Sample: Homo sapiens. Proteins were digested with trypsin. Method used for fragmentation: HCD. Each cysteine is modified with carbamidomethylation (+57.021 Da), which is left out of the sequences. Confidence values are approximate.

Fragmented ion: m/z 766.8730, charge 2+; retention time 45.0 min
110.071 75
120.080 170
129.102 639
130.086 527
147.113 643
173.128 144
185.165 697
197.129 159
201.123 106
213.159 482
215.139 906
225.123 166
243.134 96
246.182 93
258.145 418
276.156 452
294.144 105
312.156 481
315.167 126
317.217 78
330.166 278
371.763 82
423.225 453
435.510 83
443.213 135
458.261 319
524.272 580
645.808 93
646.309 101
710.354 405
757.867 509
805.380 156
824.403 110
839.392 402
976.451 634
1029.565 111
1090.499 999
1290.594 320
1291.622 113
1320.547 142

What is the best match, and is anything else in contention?
EISLNHEWTFEK
Certainty: firm

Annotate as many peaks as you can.
immonium H	110.071
immonium F	120.080
y1-H2O	129.102
y1-NH3	130.086
y1	147.113
int. IS-CO	173.128
int. IS	201.123
a2	215.139
b2-H2O	225.123
b2	243.134
y2-H2O	258.145
y2	276.156
b3-H2O	312.156
int. SLN	315.167
b3	330.166
y3	423.225
y4	524.272
y10²⁺	645.808
y10²⁺ 13C	646.309
y5	710.354
parent-H2O²⁺	757.867
b7-H2O	805.380
y6	839.392
y7	976.451
y8	1090.499
y10	1290.594